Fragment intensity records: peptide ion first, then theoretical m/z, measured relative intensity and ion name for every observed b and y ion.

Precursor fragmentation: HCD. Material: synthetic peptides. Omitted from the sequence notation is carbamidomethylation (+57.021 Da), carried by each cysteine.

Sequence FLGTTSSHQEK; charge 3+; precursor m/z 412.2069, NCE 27
<peak mz="147.113" i="46"/>(y1) <peak mz="261.160" i="15"/>(b2) <peak mz="404.214" i="12"/>(y3) <peak mz="408.696" i="27"/>(y7 2+) <peak mz="459.220" i="13"/>(y8 2+) <peak mz="487.731" i="100"/>(y9 2+)
<peak mz="544.273" i="36"/>(y10 2+) <peak mz="628.305" i="12"/>(y5) <peak mz="715.337" i="33"/>(y6) <peak mz="816.385" i="21"/>(y7)

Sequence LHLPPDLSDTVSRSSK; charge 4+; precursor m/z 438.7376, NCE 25
<peak mz="147.113" i="14"/>(y1) <peak mz="251.150" i="10"/>(b2) <peak mz="332.193" i="4"/>(y6 2+) <peak mz="360.528" i="4"/>(y10 3+) <peak mz="364.234" i="31"/>(b3) <peak mz="382.717" i="17"/>(y7 2+)
<peak mz="431.221" i="3"/>(y12 3+) <peak mz="440.230" i="43"/>(y8 2+) <peak mz="483.746" i="100"/>(y9 2+) <peak mz="540.288" i="26"/>(y10 2+) <peak mz="564.310" i="13"/>(y5) <peak mz="597.802" i="24"/>(y11 2+)
<peak mz="673.367" i="30"/>(b6) <peak mz="786.451" i="10"/>(b7)

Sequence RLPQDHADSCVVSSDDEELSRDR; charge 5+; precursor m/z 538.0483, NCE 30
<peak mz="175.119" i="6"/>(y1) <peak mz="374.198" i="5"/>(b6 2+) <peak mz="388.206" i="2"/>(y6 2+) <peak mz="409.717" i="5"/>(b7 2+) <peak mz="452.728" i="11"/>(y7 2+) <peak mz="467.230" i="15"/>(b8 2+)
<peak mz="510.241" i="18"/>(y8 2+) <peak mz="510.746" i="22"/>(b9 2+) <peak mz="567.755" i="14"/>(y9 2+) <peak mz="590.762" i="36"/>(b10 2+) <peak mz="610.331" i="2"/>(b5) <peak mz="611.271" i="18"/>(y10 2+)
<peak mz="640.296" i="21"/>(b11 2+) <peak mz="654.787" i="100"/>(y11 2+) <peak mz="689.830" i="2"/>(b12 2+) <peak mz="704.321" i="36"/>(y12 2+) <peak mz="747.390" i="2"/>(b6)

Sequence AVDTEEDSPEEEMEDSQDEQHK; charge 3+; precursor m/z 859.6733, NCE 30
<peak mz="147.113" i="10"/>(y1) <peak mz="171.113" i="99"/>(b2) <peak mz="271.140" i="2"/>(y4 2+) <peak mz="284.172" i="30"/>(y2) <peak mz="286.140" i="57"/>(b3) <peak mz="387.187" i="27"/>(b4)
<peak mz="412.230" i="14"/>(y3) <peak mz="436.199" i="4"/>(y7 2+) <peak mz="493.712" i="6"/>(y8 2+) <peak mz="516.230" i="9"/>(b5) <peak mz="541.273" i="27"/>(y4) <peak mz="623.754" i="8"/>(y10 2+)
<peak mz="645.273" i="6"/>(b6) <peak mz="656.300" i="26"/>(y5) <peak mz="688.275" i="5"/>(y11 2+) <peak mz="752.796" i="11"/>(y12 2+) <peak mz="760.300" i="3"/>(b7) <peak mz="784.358" i="12"/>(y6)
<peak mz="817.318" i="7"/>(y13 2+) <peak mz="847.332" i="6"/>(b8) <peak mz="865.844" i="100"/>(y14 2+) <peak mz="871.390" i="44"/>(y7) <peak mz="909.360" i="53"/>(y15 2+) <peak mz="966.874" i="28"/>(y16 2+)
<peak mz="986.417" i="44"/>(y8) <peak mz="1031.395" i="32"/>(y17 2+) <peak mz="1095.916" i="18"/>(y18 2+) <peak mz="1115.460" i="35"/>(y9) <peak mz="1146.440" i="13"/>(y19 2+) <peak mz="1203.953" i="28"/>(y20 2+)
<peak mz="1246.500" i="37"/>(y10) <peak mz="1375.543" i="21"/>(y11) <peak mz="1504.586" i="13"/>(y12) <peak mz="1633.628" i="3"/>(y13) <peak mz="1730.681" i="13"/>(y14) <peak mz="1817.713" i="3"/>(y15)

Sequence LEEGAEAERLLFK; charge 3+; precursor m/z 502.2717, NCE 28
<peak mz="147.113" i="10"/>(y1) <peak mz="243.134" i="26"/>(b2) <peak mz="294.181" i="5"/>(y2) <peak mz="372.177" i="2"/>(b3) <peak mz="438.769" i="3"/>(y7 2+) <peak mz="503.290" i="4"/>(y8 2+)
<peak mz="538.809" i="6"/>(y9 2+) <peak mz="567.319" i="28"/>(y10 2+) <peak mz="606.317" i="2"/>(b11 2+) <peak mz="631.841" i="100"/>(y11 2+) <peak mz="696.362" i="54"/>(y12 2+) <peak mz="876.530" i="2"/>(y7)
<peak mz="1098.543" i="2"/>(b10)

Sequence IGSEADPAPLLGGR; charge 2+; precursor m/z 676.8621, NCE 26
<peak mz="171.113" i="5"/>(b2) <peak mz="175.119" i="5"/>(y1) <peak mz="258.145" i="4"/>(b3) <peak mz="289.162" i="8"/>(y3) <peak mz="387.187" i="5"/>(b4) <peak mz="390.740" i="3"/>(y8 2+)
<peak mz="402.246" i="5"/>(y4) <peak mz="458.225" i="7"/>(b5) <peak mz="573.251" i="29"/>(b6) <peak mz="591.809" i="3"/>(y12 2+) <peak mz="612.383" i="15"/>(y6) <peak mz="683.420" i="5"/>(y7)
<peak mz="741.341" i="9"/>(b8) <peak mz="780.473" i="100"/>(y8) <peak mz="895.500" i="26"/>(y9) <peak mz="966.537" i="15"/>(y10) <peak mz="1239.633" i="6"/>(y13)

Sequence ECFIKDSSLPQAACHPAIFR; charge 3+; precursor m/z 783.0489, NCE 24
<peak mz="175.119" i="16"/>(y1) <peak mz="290.081" i="15"/>(b2) <peak mz="322.187" i="10"/>(y2) <peak mz="370.714" i="14"/>(y6 2+) <peak mz="437.149" i="27"/>(b3) <peak mz="450.729" i="10"/>(y7 2+)
<peak mz="486.248" i="11"/>(y8 2+) <peak mz="521.766" i="7"/>(y9 2+) <peak mz="603.361" i="46"/>(y5) <peak mz="634.322" i="100"/>(y11 2+) <peak mz="653.311" i="7"/>(b11 2+) <peak mz="678.328" i="7"/>(b5)
<peak mz="688.829" i="10"/>(b12 2+) <peak mz="734.380" i="11"/>(y13 2+) <peak mz="777.896" i="10"/>(y14 2+) <peak mz="835.409" i="36"/>(y15 2+) <peak mz="872.893" i="17"/>(b15 2+) <peak mz="899.457" i="46"/>(y16 2+)
<peak mz="900.451" i="44"/>(y7) <peak mz="955.999" i="17"/>(y17 2+) <peak mz="971.488" i="23"/>(y8) <peak mz="1042.525" i="18"/>(y9) <peak mz="1080.503" i="27"/>(b9) <peak mz="1267.636" i="16"/>(y11)

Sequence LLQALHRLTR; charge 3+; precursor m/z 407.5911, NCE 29
<peak mz="175.119" i="8"/>(y1) <peak mz="227.175" i="5"/>(b2) <peak mz="273.180" i="1"/>(y4 2+) <peak mz="276.167" i="1"/>(y2) <peak mz="341.709" i="4"/>(y5 2+) <peak mz="355.234" i="1"/>(b3)
<peak mz="389.251" i="2"/>(y3) <peak mz="398.251" i="5"/>(y6 2+) <peak mz="433.770" i="27"/>(y7 2+) <peak mz="497.799" i="100"/>(y8 2+) <peak mz="554.341" i="55"/>(y9 2+) <peak mz="682.411" i="1"/>(y5)
<peak mz="866.532" i="1"/>(y7)

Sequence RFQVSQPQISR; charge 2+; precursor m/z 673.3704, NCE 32
<peak mz="175.119" i="81"/>(y1) <peak mz="262.151" i="12"/>(y2) <peak mz="304.177" i="6"/>(b2) <peak mz="309.672" i="3"/>(b5 2+) <peak mz="375.235" i="4"/>(y3) <peak mz="408.222" i="2"/>(y7 2+)
<peak mz="422.227" i="5"/>(b7 2+) <peak mz="432.235" i="10"/>(b3) <peak mz="531.304" i="13"/>(b4) <peak mz="542.799" i="2"/>(b9 2+) <peak mz="586.315" i="2"/>(b10 2+) <peak mz="600.346" i="33"/>(y5)
<peak mz="618.336" i="14"/>(b5) <peak mz="728.405" i="9"/>(y6) <peak mz="746.394" i="100"/>(b6) <peak mz="815.437" i="26"/>(y7) <peak mz="843.447" i="2"/>(b7) <peak mz="914.505" i="18"/>(y8)
<peak mz="971.506" i="37"/>(b8) <peak mz="1042.564" i="24"/>(y9) <peak mz="1084.590" i="13"/>(b9) <peak mz="1171.622" i="21"/>(b10) <peak mz="1189.632" i="46"/>(y10)